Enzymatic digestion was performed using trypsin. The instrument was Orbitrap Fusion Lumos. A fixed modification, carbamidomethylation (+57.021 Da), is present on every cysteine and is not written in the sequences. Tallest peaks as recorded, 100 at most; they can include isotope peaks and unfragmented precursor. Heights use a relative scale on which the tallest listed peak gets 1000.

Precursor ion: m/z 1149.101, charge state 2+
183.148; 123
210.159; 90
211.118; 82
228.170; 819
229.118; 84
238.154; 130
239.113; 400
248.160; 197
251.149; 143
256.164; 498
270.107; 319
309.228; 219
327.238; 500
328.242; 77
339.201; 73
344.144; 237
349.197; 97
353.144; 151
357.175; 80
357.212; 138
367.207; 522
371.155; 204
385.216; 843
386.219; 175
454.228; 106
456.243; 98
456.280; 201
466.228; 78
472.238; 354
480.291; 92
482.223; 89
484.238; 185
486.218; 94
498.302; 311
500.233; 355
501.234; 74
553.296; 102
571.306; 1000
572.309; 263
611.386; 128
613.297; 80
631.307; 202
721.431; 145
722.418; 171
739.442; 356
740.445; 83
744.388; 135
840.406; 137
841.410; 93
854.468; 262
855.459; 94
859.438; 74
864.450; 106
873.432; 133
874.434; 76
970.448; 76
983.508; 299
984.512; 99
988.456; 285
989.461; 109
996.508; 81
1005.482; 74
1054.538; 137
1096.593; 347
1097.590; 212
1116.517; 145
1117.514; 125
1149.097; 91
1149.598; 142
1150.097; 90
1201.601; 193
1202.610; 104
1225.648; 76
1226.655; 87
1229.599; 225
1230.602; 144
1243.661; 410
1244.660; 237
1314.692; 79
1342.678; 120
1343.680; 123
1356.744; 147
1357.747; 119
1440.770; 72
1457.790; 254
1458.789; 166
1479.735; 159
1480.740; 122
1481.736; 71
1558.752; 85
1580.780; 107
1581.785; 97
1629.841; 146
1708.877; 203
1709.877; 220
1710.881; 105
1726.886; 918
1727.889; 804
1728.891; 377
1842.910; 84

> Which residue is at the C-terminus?
Lysine, symbol K.

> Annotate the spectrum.
248.160 = y2 +TK; 385.216 = y3 +H; 498.302 = y4 +I; 611.386 = y5 +L; 739.442 = y6 +Q; 854.468 = y7 +D; 983.508 = y8 +E; 1096.593 = y9 +L; 1243.661 = y10 +F; 1356.744 = y11 +L; 1457.790 = y12 +T; 1629.841 = y14 +GD; 1726.886 = y15 +P; 228.170 = b2 +VK; 327.238 = b3 +V; 456.280 = b4 +E; 571.306 = b5 +D; 840.406 = b8 +PGD; 1054.538 = b10 +TL; 1201.601 = b11 +F; 1314.692 = b12 +L; 1558.752 = b14 +ED; 367.207 = y3-H2O; 480.291 = y4-H2O; 721.431 = y6-H2O; 722.418 = y6-NH3; 1225.648 = y10-H2O; 1440.770 = y12-NH3; 1708.877 = y15-H2O; 210.159 = b2-H2O; 309.228 = b3-H2O; 553.296 = b5-H2O; 1149.097 = precursor++; 211.118 = HT-CO internal; 229.118 = VE internal; 239.113 = HT internal; 251.149 = IH internal; 270.107 = DPG internal; 339.201 = KVE-H2O internal; 344.144 = VED internal; 357.175 = DQL internal; 357.212 = KVE internal; 371.155 = PGDT internal; 472.238 = KVED internal; 484.238 = PGDTL internal; 486.218 = LEDQ internal; 631.307 = PGDTLF internal; 328.242 = b3 13C; 386.219 = y3 13C; 572.309 = b5 13C; 740.445 = y6 13C; 841.410 = b8 13C; 984.512 = y8 13C; 1097.590 = y9 13C; 1149.598 = precursor++ 13C; 1150.097 = precursor++ 13C2; 1202.610 = b11 13C; 1226.655 = y10-H2O 13C; 1244.660 = y10 13C; 1357.747 = y11 13C; 1458.789 = y12 13C; 1709.877 = y15-H2O 13C; 1710.881 = y15-H2O 13C2; 1727.889 = y15 13C; 1728.891 = y15 13C2

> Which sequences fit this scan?
VKVEDPGDTLFLEDQLIHTK (firm, 99%)